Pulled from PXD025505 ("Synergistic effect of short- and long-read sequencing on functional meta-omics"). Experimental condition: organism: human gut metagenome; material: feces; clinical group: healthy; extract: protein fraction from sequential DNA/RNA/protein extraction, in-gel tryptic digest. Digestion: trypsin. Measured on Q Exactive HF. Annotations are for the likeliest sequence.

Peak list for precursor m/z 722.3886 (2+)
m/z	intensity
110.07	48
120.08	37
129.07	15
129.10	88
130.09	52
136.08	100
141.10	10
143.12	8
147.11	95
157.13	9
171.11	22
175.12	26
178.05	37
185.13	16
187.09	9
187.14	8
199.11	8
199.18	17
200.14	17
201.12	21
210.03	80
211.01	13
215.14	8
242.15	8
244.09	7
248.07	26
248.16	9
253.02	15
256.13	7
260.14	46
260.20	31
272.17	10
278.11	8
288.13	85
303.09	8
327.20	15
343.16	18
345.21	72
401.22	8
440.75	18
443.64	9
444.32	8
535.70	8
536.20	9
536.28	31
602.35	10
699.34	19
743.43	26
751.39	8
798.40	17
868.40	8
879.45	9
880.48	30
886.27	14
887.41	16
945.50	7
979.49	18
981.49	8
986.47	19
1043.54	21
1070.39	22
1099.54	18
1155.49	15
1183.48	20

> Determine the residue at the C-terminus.
Lysine (K).

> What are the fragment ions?
110.07 is immonium H; 129.10 is y1-H2O; 130.09 is y1-NH3; 136.08 is immonium Y; 147.11 is y1; 171.11 is PT-CO internal; 199.11 is PT internal; 248.16 is y2; 260.14 is a2; 288.13 is b2; 327.20 is y3-H2O; 345.21 is y3; 401.22 is b3; 440.75 is y8++; 743.43 is y7; 880.48 is y8; 887.41 is b7; 986.47 is b8; 1043.54 is y9; 1099.54 is b9

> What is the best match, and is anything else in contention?
TWIYHGEVLPTK, 99%